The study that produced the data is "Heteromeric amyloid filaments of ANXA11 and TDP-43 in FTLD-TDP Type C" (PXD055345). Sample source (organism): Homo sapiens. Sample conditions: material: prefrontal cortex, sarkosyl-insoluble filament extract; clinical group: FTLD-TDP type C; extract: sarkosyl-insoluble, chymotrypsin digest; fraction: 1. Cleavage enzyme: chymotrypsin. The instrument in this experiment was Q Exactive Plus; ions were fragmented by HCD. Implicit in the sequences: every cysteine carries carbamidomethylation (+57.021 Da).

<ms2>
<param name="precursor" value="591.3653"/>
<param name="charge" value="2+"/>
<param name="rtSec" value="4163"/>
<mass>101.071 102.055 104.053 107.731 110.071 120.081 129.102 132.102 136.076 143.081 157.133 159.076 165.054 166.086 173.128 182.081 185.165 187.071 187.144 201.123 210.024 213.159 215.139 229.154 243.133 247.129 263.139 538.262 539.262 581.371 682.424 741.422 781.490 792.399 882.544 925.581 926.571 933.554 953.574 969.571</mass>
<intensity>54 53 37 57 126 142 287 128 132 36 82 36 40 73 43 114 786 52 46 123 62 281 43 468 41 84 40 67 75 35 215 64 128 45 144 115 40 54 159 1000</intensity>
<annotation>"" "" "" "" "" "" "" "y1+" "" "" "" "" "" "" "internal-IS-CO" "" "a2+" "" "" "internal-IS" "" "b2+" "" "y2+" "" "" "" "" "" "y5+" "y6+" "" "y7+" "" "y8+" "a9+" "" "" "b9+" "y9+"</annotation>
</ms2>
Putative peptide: VISTVTRPVPL, confident, 99%
Mods: none
Chemical formula: C54H96N14O15
Monoisotopic mass: 1180.7180 Da
Explained intensity: 65%
Cleavages seen: 7 of 10
Protein: Superkiller complex protein 2 (SKIC2, Q15477)
Location: 477-487
Organism: Homo sapiens
Neutral mass: 1180.716 Da
Order not fixed by the main ion series: V1-I2, R7-V9